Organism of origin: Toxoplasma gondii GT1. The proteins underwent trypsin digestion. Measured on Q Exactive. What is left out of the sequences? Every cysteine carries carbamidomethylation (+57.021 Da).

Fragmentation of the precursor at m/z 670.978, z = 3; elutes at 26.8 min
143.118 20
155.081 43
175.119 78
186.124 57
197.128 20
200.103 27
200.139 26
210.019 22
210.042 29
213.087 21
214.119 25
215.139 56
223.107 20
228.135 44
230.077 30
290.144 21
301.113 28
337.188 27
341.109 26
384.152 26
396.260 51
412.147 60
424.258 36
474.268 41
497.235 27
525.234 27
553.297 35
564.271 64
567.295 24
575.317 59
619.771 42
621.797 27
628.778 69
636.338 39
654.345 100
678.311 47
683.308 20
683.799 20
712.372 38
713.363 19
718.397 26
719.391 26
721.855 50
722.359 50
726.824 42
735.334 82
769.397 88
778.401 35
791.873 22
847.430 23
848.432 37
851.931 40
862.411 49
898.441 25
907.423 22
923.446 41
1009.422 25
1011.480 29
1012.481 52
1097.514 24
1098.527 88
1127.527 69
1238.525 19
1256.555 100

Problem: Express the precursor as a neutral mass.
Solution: A neutral mass of 2009.912 Da follows from (m/z − 1.00728) × 3.

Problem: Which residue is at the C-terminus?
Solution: Residue: arginine (R).

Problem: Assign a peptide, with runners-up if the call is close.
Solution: {"GAADNINVEDNEGHTALDR": "99%"}

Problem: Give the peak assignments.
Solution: 175.119 y1, 290.144 y2, 474.268 y4, 575.317 y5, 712.372 y6, 769.397 y7, 898.441 y8, 1012.481 y9, 1127.527 y10, 1256.555 y11, 628.778 y11++, 678.311 y12++, 735.334 y13++, 791.873 y14++, 200.103 b3, 1238.525 y11-H2O, 619.771 y11-H2O++, 726.824 y13-NH3++, 412.147 b5-NH3, 525.234 b6-NH3, 301.113 int(ADN)